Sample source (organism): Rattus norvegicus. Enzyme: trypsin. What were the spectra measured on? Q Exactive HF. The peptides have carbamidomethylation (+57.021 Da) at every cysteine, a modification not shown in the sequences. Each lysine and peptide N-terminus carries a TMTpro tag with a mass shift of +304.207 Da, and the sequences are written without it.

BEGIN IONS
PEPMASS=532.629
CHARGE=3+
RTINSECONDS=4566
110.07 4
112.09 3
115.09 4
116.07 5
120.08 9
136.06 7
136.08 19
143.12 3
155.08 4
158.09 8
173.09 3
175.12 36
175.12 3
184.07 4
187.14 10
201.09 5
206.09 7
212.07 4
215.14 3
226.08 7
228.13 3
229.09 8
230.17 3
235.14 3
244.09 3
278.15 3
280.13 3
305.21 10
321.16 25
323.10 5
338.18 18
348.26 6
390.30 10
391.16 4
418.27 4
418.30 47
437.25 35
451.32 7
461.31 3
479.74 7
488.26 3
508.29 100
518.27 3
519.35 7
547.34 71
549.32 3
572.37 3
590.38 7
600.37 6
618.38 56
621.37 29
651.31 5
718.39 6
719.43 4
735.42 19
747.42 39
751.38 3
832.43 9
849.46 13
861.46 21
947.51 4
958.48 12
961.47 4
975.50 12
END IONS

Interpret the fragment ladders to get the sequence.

Precursor neutral mass is 1594.865 Da (m/z 532.629, charge state 3+).

The y-ion series, read from the C-terminus, with a start of 19.018 (water plus a proton):
y1 175.12: +156.10 = R
y2 338.18: +163.06 = Y
y3 437.25: +99.07 = V
y4 508.29: +71.04 = A
y5 621.37: +113.08 = L/I
y6 735.42: +114.05 = N
y7 849.46: +114.04 = N
The last y ion falls 746.41 short of MH+, which corresponds to an unresolved gap

With a proton (1.007) as the starting point, the b ladder from the N-terminus reads:
b1 418.30: +417.29 = L/I with the terminal +304.21
b2 547.34: +129.04 = E
b3 618.38: +71.04 = A
b4 747.42: +129.04 = E
b5 861.46: +114.04 = N
b6 975.50: +114.04 = N

The spectrum matches LEAENNLAVYR, whose calculated mass is 1594.864 Da. Caveat: nothing in these steps tells L from I.

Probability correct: 0.99
Peak identities: 508.29 is y4+ | 547.34 is b2+ | 618.38 is b3+ | 418.30 is b1+ | 747.42 is b4+ | 175.12 is y1+ | 437.25 is y3+ | 621.37 is y5+ | 321.16 is y2-NH3+ | 861.46 is b5+ | 136.08 is Imm-Y | 735.42 is y6+ | 338.18 is y2+ | 849.46 is y7+ | 975.50 is b6+ | 958.48 is b6-NH3+ | 305.21 is whole tag | 390.30 is a1+ | 832.43 is y7-NH3+ | 158.09 is y1-NH3+ | 229.09 is int(NN) | 226.08 is int(EN-H2O) | 519.35 is a2+ | 590.38 is a3+ | 600.37 is b3-H2O+ | 718.39 is y6-NH3+ | 201.09 is int(EA) | 947.51 is a6+ | 961.47 is y8-NH3+ | 719.43 is a4+ | 112.09 is Imm-R-NH3 | 228.13 is int(NL) | 244.09 is int(EN) | 173.09 is int(EA-CO)